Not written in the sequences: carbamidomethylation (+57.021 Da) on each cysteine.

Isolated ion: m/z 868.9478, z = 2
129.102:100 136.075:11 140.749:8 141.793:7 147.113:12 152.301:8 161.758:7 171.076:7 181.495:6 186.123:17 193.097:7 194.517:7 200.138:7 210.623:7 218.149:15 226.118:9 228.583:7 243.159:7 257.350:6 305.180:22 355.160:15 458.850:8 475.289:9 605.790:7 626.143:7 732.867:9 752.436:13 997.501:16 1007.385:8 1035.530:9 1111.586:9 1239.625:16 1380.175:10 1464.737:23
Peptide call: SGKPQELMDLYGISAK (fairly confident, 90%)
PTMs: none
Formula: C76H125N19O25S
Calculated mass: 1735.8815 Da
Bond coverage: 7 of 15
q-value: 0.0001
Protein: Transketolase (TKTL2, A0A671USA3)
Organism: Sparus aurata
Precursor neutral mass: 1735.881 Da
Fragment annotation:
129.102 y1-H2O
1464.737 y13
305.180 y3
1239.625 y11
997.501 y9
218.149 y2
355.160 internal-PQE
147.113 y1
136.075 imm Y
732.867 y13++
475.289 y5
200.138 y2-H2O

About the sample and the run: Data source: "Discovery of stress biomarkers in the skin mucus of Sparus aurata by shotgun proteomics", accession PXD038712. Derived from Sparus aurata. The sample: material: skin mucus; treatment: hypoxia. Protein cleavage by trypsin. Data were collected on Q Exactive.